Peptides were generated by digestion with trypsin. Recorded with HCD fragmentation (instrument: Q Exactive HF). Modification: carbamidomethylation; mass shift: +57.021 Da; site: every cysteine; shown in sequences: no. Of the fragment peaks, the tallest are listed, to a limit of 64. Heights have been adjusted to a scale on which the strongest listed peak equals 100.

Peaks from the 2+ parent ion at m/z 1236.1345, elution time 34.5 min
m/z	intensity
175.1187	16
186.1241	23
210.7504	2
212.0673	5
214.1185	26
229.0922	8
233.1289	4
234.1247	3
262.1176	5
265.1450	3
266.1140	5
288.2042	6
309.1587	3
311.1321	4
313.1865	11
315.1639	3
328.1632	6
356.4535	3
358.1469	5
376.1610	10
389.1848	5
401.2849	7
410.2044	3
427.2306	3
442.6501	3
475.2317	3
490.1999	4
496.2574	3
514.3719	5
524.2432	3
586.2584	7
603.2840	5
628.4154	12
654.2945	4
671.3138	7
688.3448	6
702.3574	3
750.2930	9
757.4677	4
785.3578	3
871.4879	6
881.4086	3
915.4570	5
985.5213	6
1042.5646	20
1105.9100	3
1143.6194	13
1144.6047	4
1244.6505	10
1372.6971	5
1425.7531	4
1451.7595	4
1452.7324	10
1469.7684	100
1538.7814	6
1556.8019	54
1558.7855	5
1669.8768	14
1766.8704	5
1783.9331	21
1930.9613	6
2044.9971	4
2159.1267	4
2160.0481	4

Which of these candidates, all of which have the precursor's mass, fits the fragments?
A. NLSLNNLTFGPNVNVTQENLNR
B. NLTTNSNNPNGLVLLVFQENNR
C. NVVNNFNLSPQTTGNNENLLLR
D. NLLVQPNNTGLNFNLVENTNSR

C = NVVNNFNLSPQTTGNNENLLLR.

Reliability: high
Peak annotations:
  175.1187 y1
  186.1241 a2
  214.1185 b2
  229.0922 NN internal
  234.1247 NF-28 internal
  262.1176 NF internal
  288.2042 y2
  313.1865 b3
  315.1639 NLS internal
  328.1632 VNN internal
  376.1610 NNF internal
  401.2849 y3
  410.2044 b4-17
  427.2306 b4
  475.2317 VNNF internal
  514.3719 y4
  524.2432 b5-17
  628.4154 y5
  671.3138 b6-17
  688.3448 b6
  757.4677 y6
  785.3578 b7-17
  871.4879 y7
  915.4570 b8
  1042.5646 y9
  1143.6194 y10
  1244.6505 y11
  1372.6971 y12
  1451.7595 y13-18
  1452.7324 y13-17
  1469.7684 y13
  1538.7814 y14-18
  1556.8019 y14
  1669.8768 y15
  1766.8704 y16-17
  1783.9331 y16
  1930.9613 y17
  2159.1267 y19